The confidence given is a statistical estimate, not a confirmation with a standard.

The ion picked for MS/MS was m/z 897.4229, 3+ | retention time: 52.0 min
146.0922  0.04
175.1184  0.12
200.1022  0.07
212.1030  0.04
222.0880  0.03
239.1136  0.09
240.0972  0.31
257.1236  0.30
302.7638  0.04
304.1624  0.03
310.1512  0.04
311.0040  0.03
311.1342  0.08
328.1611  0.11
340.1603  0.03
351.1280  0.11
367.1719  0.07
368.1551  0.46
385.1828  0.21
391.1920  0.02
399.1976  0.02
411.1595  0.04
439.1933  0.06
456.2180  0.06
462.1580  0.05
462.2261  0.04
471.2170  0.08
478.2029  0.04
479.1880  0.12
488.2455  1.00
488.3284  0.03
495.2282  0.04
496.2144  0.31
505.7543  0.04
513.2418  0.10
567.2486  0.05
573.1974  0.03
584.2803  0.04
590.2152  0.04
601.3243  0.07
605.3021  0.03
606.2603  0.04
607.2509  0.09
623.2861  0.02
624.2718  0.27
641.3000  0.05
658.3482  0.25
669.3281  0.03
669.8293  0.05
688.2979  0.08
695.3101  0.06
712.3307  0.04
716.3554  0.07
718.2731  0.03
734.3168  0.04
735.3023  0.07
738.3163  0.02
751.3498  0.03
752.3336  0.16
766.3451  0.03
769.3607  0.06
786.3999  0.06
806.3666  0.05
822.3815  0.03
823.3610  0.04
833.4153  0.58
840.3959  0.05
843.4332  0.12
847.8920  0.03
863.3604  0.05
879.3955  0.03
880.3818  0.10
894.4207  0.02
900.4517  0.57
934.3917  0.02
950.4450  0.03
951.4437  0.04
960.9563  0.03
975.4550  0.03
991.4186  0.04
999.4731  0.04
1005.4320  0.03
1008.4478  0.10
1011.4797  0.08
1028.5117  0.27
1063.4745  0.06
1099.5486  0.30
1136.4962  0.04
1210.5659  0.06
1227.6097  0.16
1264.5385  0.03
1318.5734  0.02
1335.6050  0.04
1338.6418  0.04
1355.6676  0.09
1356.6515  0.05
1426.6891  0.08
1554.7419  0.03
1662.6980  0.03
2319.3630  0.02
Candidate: [Gln->pyro-Glu]-QQQQQQQQQQAQQAQGGQGLPSER
P(correct): 0.99
Lower-ranked matches: none found
Mods: cyclisation to pyroglutamate on the N-terminus; Formula: C107H172N40O42; Mass error: -3.1 ppm; Backbone bonds with an ion: 22 of 23; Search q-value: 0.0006; From protein: J domain-containing protein (CHLRE_16g694450v5, A0A2K3CSC6); Protein positions: 895-918; Species: Chlamydomonas reinhardtii
Peak annotations:
175.12	y1
200.10	int(QA)
212.10	a2
222.09	b2-H2O
240.10	b2
257.12	int(QQ)
304.16	y2
328.16	int(QQA)
340.16	a3
351.13	b3-NH3
368.16	b3
385.18	int(QQQ)
391.19	y3
399.20	int(AQQA)
456.22	int(QQQA)
471.22	y4-NH3
478.20	b4-H2O
479.19	b4-NH3
488.25	y4
496.21	b4
505.75	y10-H2O^2
513.24	int(QQQQ)
601.32	y5
605.30	y12-H2O^2
606.26	b5-H2O
607.25	b5-NH3
624.27	b5
658.35	y6
669.33	y13-H2O^2
669.83	y13-NH3^2
734.32	b6-H2O
735.30	b6-NH3
752.33	b6
769.36	y15-NH3^2
786.40	y7
833.42	y16-NH3^2
843.43	y8
863.36	b7-NH3
880.38	b7
900.45	y9
960.96	y18-H2O^2
991.42	b8-NH3
1008.45	b8
1011.48	y10-NH3
1028.51	y10
1099.55	y11
1136.50	b9
1210.57	y12-NH3
1227.61	y12
1318.57	b11-NH3
1335.61	b11
1338.64	y13-NH3
1355.67	y13
1426.69	y14
1554.74	y15

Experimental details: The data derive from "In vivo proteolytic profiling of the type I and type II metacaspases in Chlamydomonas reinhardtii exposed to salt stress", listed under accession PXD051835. Origin (species): Chlamydomonas reinhardtii. Proteolytic enzyme: trypsin. The spectra come from Q Exactive HF, and fragmentation was by HCD.